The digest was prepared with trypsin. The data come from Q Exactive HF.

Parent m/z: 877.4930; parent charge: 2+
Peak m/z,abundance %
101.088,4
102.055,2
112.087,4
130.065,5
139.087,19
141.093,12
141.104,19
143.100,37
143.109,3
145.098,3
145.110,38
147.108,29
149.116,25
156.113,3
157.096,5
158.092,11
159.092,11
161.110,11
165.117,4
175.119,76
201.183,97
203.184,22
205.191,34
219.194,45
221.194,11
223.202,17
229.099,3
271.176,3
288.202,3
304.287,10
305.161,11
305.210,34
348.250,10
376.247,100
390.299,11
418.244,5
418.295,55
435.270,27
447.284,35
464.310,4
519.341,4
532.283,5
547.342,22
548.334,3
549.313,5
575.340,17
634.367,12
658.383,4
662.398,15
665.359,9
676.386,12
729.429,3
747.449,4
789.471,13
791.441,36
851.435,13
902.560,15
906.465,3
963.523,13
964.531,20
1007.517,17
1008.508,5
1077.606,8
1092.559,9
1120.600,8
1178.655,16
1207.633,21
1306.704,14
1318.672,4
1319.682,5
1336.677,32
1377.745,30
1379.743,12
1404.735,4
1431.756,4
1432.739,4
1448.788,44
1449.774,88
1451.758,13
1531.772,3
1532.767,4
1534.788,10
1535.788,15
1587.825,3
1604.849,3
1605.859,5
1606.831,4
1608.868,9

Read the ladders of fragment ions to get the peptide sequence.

The precursor sits at m/z 877.4930 with charge 2+, so the neutral mass is 1752.971 Da.

From the C-terminus, the y series, with water plus one proton (19.018) as its origin:
y1 175.119: +156.101 = R
y2 288.202: +113.083 = L/I
y3 435.270: +147.068 = F
y4 549.313: +114.043 = N
y5 662.398: +113.085 = L/I
y6 791.441: +129.043 = E
y7 906.465: +115.024 = D
y8 1007.517: +101.052 = T
y9 1120.600: +113.083 = L/I
y10 1207.633: +87.033 = S
y11 1336.677: +129.044 = E
Last y ion to whole peptide (MH+): 417.30 = L/I with the terminal +304.21

b ladder, starting at 1.007 for a proton, read from the N-terminus:
b1 418.295: +417.288 = L/I with the terminal +304.21
b2 547.342: +129.047 = E
b3 634.367: +87.025 = S
b4 747.449: +113.082 = L/I
b6 963.523: +216.074 = a gap, perhaps C + L/I, or D + T, or E + S
b7 1092.559: +129.036 = E
b9 1319.682: +227.123 = a gap, perhaps A + R, or L/I + N, or Q + V
MH+ less water exceeds the last b ion by 416.29, corresponding to a gap of unknown composition

The matching sequence is [iTRAQ8plex]-LESLTDEINFLR, which has a calculated mass of 1752.956 Da. These steps cannot tell L from I.

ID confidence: fairly high, 90%
Peak assignments: y1 (175.119), y2 (288.202), y3 (435.270), y4 (549.313), y5 (662.398), y6 (791.441), y7 (906.465), y8 (1007.517), y9 (1120.600), y10 (1207.633), y11 (1336.677), b1 (418.295), b2 (547.342), b3 (634.367), b4 (747.449), b6 (963.523), b7 (1092.559), b9 (1319.682), y1-NH3 (158.092), y2-NH3 (271.176), y3-NH3 (418.244), y4-NH3 (532.283), y11-H2O (1318.672), a1 (390.299), a2 (519.341), imm(E) (102.055), imm(R-NH3) (112.087), whole tag (305.210)
Likely interfering peptide: [iTRAQ8plex]-AAQTLLWTELFR, 2+, precursor 877.00. Ions: b2 (447.284), b3 (575.340), y5 (665.359), b5 (789.471), y6 (851.435), b6 (902.560), y8 (1077.606), y9 (1178.655), y10 (1306.704), y11 (1377.745)